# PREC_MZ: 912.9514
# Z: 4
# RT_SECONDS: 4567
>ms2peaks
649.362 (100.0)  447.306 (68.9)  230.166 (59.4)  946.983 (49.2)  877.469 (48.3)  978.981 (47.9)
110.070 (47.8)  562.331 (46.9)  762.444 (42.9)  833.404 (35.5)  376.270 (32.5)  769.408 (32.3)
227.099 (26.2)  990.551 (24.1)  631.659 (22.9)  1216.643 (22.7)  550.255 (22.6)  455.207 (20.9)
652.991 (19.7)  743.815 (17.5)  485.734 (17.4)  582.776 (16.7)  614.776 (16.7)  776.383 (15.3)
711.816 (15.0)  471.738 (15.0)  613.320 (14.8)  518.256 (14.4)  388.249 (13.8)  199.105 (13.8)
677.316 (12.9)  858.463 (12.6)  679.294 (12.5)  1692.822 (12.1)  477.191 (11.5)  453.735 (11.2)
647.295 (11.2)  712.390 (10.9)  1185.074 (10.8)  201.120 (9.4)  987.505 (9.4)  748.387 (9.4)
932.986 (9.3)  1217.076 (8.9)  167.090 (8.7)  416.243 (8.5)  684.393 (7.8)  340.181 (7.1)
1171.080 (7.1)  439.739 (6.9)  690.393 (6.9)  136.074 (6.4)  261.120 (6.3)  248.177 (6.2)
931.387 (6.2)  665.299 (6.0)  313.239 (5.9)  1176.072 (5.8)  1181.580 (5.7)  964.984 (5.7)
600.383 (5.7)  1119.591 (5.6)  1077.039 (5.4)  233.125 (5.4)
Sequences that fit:
#1 [TMT6plex]-WM[Oxidation]NVGHEEEELK[TMT6plex]PYSEPELDLSDAK[TMT6plex], 0.99
Formula: C153[13C]12H253N34[15N]3O53S | Calculated mass: 3647.8274 Da | Mass error: -13.9 ppm | Explained intensity: 77% | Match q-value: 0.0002 | Source protein: Serine/threonine-protein kinase MARK1 (Mark1, Q8VHJ5) | Location: 310-334 | Observed mass: 3647.776 Da | Residues whose order the peaks leave open: M2-N3, L11-K12, P13-E16
Ion assignments:
- immonium H, 110.070
- immonium Y, 136.074
- int(EP-CO), 199.105
- int(LS), 201.120
- int(EP), 227.099
- intact tag, 230.166
- int(PY-CO), 233.125
- int(PY), 261.120
- int(PEL), 340.181
- y1, 376.270
- a1, 388.249
- b1, 416.243
- y2, 447.306
- int(PELD), 455.207
- int(PYSE), 477.191
- b6(2+), 485.734
- b7(2+), 550.255
- y3, 562.331
- int(ELK[TMT6plex]), 600.383
- b3-CH4SO, 613.320
- b8(2+), 614.776
- y4, 649.362
- b12(3+), 652.991
- b3, 677.316
- b9(2+), 679.294
- b4-CH4SO, 712.390
- b10(2+), 743.815
- a4, 748.387
- y5, 762.444
- b5-CH4SO, 769.408
- b4, 776.383
- b5, 833.404
- y6, 877.469
- b12(2+), 978.981
- y7, 990.551
- y8, 1119.591
- y9, 1216.643
- b16(2+), 1217.076
- y13, 1692.822

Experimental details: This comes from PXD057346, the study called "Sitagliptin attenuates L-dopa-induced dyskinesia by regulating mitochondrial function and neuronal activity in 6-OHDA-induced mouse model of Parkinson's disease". organism=Mus musculus. The sample: run type: fraction series; material: striatum; mixed conditions: vehicle + L-dopa and sitagliptin + L-dopa; fraction: fraction 11. Protease: trypsin. Recorded with HCD fragmentation (instrument: Orbitrap Exploris 240).